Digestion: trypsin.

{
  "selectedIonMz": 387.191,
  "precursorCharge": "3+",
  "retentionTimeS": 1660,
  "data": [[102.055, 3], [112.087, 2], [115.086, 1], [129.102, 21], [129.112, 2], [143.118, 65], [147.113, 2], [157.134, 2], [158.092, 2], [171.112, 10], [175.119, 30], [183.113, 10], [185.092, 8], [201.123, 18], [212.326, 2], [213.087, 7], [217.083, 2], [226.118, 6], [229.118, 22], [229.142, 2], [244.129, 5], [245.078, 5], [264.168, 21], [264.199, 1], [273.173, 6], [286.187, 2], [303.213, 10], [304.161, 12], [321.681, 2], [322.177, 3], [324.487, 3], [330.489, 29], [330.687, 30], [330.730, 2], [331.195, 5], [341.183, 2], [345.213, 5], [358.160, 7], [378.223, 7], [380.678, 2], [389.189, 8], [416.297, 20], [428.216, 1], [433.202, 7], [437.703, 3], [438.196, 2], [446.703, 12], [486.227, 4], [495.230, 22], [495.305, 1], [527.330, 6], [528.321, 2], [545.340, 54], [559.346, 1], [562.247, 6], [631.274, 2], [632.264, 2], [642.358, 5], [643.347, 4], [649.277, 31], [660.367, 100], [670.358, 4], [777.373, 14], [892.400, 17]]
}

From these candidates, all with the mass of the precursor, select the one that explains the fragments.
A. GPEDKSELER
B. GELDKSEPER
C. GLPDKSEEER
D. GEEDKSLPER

Chosen: C (GLPDKSEEER).

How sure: confident, 99%
Explained peaks: 102.055 is imm(E); 112.087 is imm(R-NH3); 129.112 is imm(R); 143.118 is a(2); 158.092 is y(1)-NH3; 171.112 is b(2); 175.119 is y(1); 304.161 is y(2); 330.489 is y(8)(3+); 341.183 is PDK internal; 380.678 is y(6)-NH3(2+); 389.189 is y(6)(2+); 428.216 is PDKS internal; 433.202 is y(3); 437.703 is y(7)-H2O(2+); 446.703 is y(7)(2+); 486.227 is y(8)-H2O(2+); 495.230 is y(8)(2+); 562.247 is y(4); 631.274 is y(5)-H2O; 649.277 is y(5); 777.373 is y(6); 892.400 is y(7)